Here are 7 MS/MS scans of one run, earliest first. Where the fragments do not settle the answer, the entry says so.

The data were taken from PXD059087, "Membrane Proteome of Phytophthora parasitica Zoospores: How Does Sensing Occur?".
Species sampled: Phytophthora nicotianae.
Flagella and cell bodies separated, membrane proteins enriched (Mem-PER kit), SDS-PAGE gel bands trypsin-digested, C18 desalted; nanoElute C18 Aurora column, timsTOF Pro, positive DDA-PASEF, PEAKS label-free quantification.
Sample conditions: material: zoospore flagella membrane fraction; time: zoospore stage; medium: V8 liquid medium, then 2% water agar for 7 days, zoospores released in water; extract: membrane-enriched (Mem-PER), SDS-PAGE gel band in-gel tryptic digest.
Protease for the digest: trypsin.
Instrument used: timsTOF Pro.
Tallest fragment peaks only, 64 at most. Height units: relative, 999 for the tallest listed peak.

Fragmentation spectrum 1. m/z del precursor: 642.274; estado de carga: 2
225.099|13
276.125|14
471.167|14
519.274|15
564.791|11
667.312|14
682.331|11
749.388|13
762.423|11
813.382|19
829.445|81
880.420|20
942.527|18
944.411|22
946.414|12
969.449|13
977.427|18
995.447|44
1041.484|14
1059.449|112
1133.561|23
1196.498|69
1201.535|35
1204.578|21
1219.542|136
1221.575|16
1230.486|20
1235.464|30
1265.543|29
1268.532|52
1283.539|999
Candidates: {"SHDMFM[+15.9949]C[+57.0215]ALR": "90%"}
Modified residues: oxidation on M6 and carbamidomethylation on C7
Cleavages seen: 5 of 9
Assignments: b2 (225.099), b4 (471.167), y4 (519.274), y6 (813.382), y7-CH4SO (880.420), y7 (944.411), y8-CH4SO (995.447), y8 (1059.449), y9 (1196.498), prec (1283.539)

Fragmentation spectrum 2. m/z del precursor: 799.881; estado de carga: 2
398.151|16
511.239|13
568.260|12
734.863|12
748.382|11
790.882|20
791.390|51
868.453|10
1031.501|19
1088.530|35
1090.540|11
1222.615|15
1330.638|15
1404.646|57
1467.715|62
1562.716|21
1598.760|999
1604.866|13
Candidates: {"MHELGYNLYTTEK": "90%"}
Modified residues: none
Cleavages seen: 6 of 12
Assignments: b3 (398.151), b4 (511.239), b5 (568.260), prec-H2O(2+) (790.882), y7 (868.453), y8 (1031.501), y9 (1088.530), y11 (1330.638), y12 (1467.715), prec (1598.760)

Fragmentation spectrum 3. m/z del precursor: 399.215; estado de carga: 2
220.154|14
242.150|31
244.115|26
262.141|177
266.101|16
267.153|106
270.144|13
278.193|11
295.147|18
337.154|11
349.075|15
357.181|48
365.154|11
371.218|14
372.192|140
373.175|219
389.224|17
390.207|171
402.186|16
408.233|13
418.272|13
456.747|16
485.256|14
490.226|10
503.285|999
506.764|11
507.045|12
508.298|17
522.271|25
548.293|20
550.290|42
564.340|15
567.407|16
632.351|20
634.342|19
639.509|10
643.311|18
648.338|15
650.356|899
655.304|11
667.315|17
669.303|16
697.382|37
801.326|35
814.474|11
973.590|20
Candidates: unidentified

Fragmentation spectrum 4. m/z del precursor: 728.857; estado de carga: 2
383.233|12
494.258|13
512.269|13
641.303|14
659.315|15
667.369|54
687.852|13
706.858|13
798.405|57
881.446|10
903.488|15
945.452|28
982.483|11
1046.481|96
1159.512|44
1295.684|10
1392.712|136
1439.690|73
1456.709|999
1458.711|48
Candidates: {"[-17.0265]-QSVITM[+15.9949]MGQHAVR": "90%"}
Modified residues: cyclisation to pyroglutamate on the N-terminus and oxidation on M6
Cleavages seen: 4 of 12
Assignments: b5-H2O (494.258), b5 (512.269), b6-H2O (641.303), b6 (659.315), y6 (667.369), y7 (798.405), y8-CH4SO (881.446), y8 (945.452), y9 (1046.481), prec (1456.709)

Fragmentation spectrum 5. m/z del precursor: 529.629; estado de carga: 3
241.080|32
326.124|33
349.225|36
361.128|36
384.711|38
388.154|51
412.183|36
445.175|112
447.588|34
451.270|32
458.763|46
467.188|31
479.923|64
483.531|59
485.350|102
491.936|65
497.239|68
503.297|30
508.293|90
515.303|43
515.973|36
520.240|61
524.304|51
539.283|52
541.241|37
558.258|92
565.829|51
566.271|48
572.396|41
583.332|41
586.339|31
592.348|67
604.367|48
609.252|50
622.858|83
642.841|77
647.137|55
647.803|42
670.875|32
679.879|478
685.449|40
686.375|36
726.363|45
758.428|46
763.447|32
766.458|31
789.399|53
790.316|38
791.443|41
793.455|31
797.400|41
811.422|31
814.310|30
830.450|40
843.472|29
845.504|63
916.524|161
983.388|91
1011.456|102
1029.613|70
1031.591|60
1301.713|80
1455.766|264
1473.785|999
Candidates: none found

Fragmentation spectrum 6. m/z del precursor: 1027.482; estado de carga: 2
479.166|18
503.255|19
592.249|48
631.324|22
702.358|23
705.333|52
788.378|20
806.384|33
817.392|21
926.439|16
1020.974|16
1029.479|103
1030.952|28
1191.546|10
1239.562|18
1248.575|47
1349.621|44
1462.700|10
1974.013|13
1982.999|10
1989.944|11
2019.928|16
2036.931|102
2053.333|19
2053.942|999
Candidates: {"AMEM[+15.9949]ILTGNM[+15.9949]IDAQQAER": "90%", "AM[+15.9949]EMILTGNM[+15.9949]IDAQQAER": "10%"}
Modified residues: oxidation on M4 and oxidation on M10
Cleavages seen: 10 of 17
Assignments for the leading candidate: b4 (479.166), y4 (503.255), b5 (592.249), y5 (631.324), y6 (702.358), b6 (705.333), b7-H2O (788.378), b7 (806.384), y7 (817.392), y16(2+) (926.439), y10 (1191.546), y11 (1248.575), y12 (1349.621), y13 (1462.700), prec (2053.942)

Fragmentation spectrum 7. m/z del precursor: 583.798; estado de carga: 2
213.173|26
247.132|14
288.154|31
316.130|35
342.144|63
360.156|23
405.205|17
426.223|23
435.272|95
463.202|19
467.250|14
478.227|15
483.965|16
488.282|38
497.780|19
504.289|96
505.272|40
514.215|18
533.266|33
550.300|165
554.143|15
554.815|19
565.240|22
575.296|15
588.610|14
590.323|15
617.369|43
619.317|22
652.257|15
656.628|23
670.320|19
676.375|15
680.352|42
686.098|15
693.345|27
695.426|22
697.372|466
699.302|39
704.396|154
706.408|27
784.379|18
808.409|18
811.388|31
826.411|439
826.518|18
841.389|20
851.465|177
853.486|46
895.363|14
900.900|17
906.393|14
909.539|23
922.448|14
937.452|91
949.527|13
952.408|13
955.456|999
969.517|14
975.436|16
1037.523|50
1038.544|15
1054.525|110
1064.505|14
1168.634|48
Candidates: {"EWFSLVTER": "75%"}
Assignments: b2 (316.130), y3 (405.205), b3 (463.202), y5 (617.369), y6 (704.396), y7 (851.465), y8 (1037.523)